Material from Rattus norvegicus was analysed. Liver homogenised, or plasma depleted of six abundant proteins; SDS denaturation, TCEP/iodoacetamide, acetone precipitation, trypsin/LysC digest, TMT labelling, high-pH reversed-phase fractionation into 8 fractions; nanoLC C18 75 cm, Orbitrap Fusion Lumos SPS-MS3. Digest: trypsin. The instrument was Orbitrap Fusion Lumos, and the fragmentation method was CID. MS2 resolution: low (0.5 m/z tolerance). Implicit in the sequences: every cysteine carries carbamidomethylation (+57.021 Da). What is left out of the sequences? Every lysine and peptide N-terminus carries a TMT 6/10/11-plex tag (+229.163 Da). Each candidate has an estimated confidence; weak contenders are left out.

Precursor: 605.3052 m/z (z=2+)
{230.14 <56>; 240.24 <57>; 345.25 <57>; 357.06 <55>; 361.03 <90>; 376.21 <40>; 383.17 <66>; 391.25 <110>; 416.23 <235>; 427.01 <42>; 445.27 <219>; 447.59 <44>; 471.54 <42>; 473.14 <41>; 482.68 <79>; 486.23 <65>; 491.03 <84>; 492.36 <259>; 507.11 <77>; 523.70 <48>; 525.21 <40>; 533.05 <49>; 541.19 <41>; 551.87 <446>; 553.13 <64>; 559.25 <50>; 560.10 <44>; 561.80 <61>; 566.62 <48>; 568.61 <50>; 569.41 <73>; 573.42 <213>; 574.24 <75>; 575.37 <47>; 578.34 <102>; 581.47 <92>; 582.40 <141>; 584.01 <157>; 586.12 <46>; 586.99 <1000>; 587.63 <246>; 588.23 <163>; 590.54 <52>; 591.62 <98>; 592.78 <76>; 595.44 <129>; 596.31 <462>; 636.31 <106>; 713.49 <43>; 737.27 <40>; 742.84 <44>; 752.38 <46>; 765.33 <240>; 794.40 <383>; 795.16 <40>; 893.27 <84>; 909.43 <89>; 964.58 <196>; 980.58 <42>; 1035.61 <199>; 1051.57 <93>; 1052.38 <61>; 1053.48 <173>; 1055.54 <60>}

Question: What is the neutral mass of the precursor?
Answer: Mass (neutral) 1208.596 Da, computed as (m/z − 1.00728) × 2.

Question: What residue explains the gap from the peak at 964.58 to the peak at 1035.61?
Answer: A gap of 71.03 fits alanine (A), residue mass 71.04.

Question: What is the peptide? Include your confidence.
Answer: ADGYEQAAR (very strong)

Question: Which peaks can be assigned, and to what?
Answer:
b2	416.23
y4 or a3	445.27
b3	473.14
precursor-H2O^2	596.31
b4	636.31
b5	765.33
y7	794.40
y8	909.43
b7	964.58
b8	1035.61

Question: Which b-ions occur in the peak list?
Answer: b2, b3, b4, b5, b7 and b8.

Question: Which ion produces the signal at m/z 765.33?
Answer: For m/z 765.33, the assignment is b5: the first 5 residues (ADGYE), charge 1+.